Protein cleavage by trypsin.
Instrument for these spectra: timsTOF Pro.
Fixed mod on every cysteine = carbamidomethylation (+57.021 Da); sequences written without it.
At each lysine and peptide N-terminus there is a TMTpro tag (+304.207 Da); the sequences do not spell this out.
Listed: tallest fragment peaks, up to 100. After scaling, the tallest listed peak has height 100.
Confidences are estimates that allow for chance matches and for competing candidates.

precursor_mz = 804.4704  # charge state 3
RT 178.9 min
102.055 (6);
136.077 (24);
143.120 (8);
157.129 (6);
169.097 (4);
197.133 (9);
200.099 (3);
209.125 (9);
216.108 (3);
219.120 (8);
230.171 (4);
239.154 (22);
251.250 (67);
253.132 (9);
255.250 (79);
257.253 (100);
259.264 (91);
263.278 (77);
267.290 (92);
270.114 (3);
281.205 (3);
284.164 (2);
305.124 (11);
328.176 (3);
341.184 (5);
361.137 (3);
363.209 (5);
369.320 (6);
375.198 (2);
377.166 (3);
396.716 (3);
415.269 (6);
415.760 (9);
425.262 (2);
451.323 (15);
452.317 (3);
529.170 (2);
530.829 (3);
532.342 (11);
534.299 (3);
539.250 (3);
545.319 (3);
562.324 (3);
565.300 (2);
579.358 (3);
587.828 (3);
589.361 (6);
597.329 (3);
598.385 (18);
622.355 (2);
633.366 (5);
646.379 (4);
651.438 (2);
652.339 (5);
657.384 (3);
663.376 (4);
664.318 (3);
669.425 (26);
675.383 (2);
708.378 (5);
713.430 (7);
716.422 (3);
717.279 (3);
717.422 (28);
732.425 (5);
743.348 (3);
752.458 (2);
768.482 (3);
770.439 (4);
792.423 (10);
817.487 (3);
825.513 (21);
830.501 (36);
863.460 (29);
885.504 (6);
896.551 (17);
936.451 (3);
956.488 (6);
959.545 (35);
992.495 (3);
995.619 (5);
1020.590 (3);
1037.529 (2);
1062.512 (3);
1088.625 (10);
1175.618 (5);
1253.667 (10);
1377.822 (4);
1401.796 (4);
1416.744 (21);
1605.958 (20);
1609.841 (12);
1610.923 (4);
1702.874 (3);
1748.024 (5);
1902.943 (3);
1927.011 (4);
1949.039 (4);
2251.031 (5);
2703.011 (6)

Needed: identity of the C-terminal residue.
That is lysine (K).

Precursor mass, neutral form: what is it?
That works out to 2410.389 Da: (m/z − 1.00728) × 3.

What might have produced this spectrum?
VQGGALEESQLVAGVAFK
Match confidence: 90%

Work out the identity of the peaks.
102.055 [imm E], 451.323 [y1], 532.342 [b2], 589.361 [b3], 598.385 [y2], 646.379 [b4], 669.425 [y3], 717.422 [b5], 768.482 [y4], 825.513 [y5], 830.501 [b6], 896.551 [y6], 959.545 [b7], 995.619 [y7], 1175.618 [b9], 1416.744 [b11]